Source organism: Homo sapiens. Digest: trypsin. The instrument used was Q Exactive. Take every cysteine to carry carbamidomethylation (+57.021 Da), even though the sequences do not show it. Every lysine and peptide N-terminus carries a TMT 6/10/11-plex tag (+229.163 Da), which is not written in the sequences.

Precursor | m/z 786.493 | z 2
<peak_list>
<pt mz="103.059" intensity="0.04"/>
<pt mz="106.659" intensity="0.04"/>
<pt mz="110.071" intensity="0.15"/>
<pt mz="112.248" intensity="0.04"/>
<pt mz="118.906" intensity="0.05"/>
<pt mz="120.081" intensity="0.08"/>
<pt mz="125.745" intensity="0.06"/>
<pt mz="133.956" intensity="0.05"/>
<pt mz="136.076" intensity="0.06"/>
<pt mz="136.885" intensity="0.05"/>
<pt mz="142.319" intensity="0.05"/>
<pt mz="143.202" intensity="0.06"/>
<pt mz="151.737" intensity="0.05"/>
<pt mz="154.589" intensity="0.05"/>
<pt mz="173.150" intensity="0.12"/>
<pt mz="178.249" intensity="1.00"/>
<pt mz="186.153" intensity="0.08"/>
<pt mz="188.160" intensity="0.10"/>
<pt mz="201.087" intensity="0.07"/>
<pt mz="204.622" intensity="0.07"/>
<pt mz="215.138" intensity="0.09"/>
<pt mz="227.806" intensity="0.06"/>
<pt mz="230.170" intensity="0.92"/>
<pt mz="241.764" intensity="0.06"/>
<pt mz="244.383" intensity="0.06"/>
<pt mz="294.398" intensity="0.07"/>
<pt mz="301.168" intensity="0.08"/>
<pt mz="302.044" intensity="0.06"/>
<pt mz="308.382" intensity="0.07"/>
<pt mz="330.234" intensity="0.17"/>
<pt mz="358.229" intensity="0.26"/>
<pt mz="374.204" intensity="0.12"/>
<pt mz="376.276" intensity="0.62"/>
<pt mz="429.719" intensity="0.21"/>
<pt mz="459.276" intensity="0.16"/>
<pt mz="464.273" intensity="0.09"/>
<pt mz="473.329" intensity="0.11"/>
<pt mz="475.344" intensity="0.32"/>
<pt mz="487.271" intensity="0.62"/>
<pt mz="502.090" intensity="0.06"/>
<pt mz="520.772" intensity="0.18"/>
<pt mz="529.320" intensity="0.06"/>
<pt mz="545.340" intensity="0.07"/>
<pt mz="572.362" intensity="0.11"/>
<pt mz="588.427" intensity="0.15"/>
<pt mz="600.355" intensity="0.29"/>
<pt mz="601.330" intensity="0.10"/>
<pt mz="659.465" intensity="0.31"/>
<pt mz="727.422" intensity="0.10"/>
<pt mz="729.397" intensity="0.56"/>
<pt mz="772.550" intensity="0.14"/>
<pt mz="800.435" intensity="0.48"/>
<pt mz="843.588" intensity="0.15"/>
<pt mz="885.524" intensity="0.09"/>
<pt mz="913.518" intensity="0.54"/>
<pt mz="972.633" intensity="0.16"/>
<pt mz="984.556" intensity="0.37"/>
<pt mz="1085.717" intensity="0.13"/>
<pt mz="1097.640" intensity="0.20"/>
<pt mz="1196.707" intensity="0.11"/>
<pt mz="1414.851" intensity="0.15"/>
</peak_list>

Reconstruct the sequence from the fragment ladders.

The precursor has m/z 786.493 and charge 2+, which gives a neutral mass of 1570.971 Da.

We read the y series from the C-terminus, starting from water plus a proton (19.018):
y1 376.276: +357.258 = K(+229.16)
y2 475.344: +99.068 = V
y3 588.427: +113.083 = L/I
y4 659.465: +71.038 = A
y5 772.550: +113.085 = L/I
y6 843.588: +71.038 = A
y7 972.633: +129.045 = E
y8 1085.717: +113.084 = L/I
Gap from the last y ion to MH+: 486.26 = maybe A + W, or C(+57.02) + P, or E + Q, after taking off the terminal +229.16; order not shown

b series | from N-terminus | start H+ (1.007):
b1 358.229: +357.222 = Q with the terminal +229.16
b2 487.271: +129.042 = E
b3 600.355: +113.084 = L/I
b4 729.397: +129.042 = E
b5 800.435: +71.038 = A
b6 913.518: +113.083 = L/I
b7 984.556: +71.038 = A
b8 1097.640: +113.084 = L/I
b9 1196.707: +99.067 = V
The whole peptide (MH+ - H2O) lies 357.26 above the last b ion, matching K(+229.16)

Peptide matched to the spectrum: QEIEALAIVK, computed mass 1570.970 Da. Caveat: nothing in these steps tells L from I.

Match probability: 99%
Explained peaks:
  201.087 internal EA
  230.170 cleaved tag
  330.234 a(1)
  358.229 b(1)
  376.276 y(1)
  459.276 a(2)
  475.344 y(2)
  487.271 b(2)
  572.362 a(3)
  588.427 y(3)
  600.355 b(3)
  659.465 y(4)
  729.397 b(4)
  772.550 y(5)
  800.435 b(5)
  843.588 y(6)
  885.524 a(6)
  913.518 b(6)
  972.633 y(7)
  984.556 b(7)
  1085.717 y(8)
  1097.640 b(8)
  1196.707 b(9)